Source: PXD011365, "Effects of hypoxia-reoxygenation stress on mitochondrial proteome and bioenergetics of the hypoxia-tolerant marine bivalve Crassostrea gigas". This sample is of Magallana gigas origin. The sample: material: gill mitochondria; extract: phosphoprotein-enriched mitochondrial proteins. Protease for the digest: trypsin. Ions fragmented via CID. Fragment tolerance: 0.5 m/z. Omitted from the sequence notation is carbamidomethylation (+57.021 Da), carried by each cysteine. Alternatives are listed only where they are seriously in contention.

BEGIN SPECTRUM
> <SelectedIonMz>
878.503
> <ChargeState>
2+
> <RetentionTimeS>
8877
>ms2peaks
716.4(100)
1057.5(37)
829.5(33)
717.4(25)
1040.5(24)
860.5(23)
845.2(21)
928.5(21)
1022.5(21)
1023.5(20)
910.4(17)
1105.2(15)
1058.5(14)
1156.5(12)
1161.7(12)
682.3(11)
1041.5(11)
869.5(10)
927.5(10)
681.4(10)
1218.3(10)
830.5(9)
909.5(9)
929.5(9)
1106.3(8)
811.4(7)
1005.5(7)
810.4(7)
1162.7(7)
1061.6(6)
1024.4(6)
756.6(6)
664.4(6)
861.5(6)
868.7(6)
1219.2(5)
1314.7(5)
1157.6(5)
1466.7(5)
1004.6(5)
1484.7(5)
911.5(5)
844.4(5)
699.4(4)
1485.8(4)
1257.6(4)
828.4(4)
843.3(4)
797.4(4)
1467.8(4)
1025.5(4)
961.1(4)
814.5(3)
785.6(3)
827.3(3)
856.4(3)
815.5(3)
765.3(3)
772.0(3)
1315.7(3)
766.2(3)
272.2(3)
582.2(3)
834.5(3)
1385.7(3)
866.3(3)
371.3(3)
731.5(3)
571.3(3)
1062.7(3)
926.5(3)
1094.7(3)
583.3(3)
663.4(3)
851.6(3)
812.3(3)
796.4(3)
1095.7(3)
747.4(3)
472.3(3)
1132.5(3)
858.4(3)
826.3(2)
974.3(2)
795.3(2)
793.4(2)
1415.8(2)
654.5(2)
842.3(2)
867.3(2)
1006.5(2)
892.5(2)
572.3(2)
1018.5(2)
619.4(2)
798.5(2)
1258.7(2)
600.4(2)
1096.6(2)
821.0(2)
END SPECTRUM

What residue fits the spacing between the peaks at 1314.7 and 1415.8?
The gap comes to 101.1. The residue that fits is threonine (T), residue mass 101.0.

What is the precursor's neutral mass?
First m/z − 1.00728, then × 2: 1754.991 Da.

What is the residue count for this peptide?
Residue count: 16.

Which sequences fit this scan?
LLNTGTVEVIPFTVPR
Confidence: 0.99
Also possible: none found

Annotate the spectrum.
272.2 = y2, 371.3 = y3, 472.3 = y4, 619.4 = y5, 716.4 = y6, 829.5 = y7, 928.5 = y8, 1057.5 = y9, 1156.5 = y10, 1257.6 = y11, 1314.7 = y12, 1415.8 = y13, 765.3 = y14²⁺, 600.4 = b6, 828.4 = b8, 927.5 = b9, 1040.5 = b10, 1385.7 = b13, 1484.7 = b14, 681.4 = b7-H2O, 682.3 = b7-NH3, 810.4 = b8-H2O, 909.5 = b9-H2O, 910.4 = b9-NH3, 1022.5 = b10-H2O, 1466.7 = b14-H2O, 869.5 = p-H2O²⁺, 717.4 = y6+i, 830.5 = y7+i, 929.5 = y8+i, 1041.5 = b10+i, 1058.5 = y9+i, 1157.6 = y10+i, 1258.7 = y11+i, 1315.7 = y12+i, 1485.8 = b14+i

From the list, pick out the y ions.
y2, y3, y4, y5, y6, y7, y8, y9, y10, y11, y12, y13 and y14.

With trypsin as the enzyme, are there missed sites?
Missed cleavages: none.

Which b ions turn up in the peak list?
b6, b8, b9, b10, b13 and b14.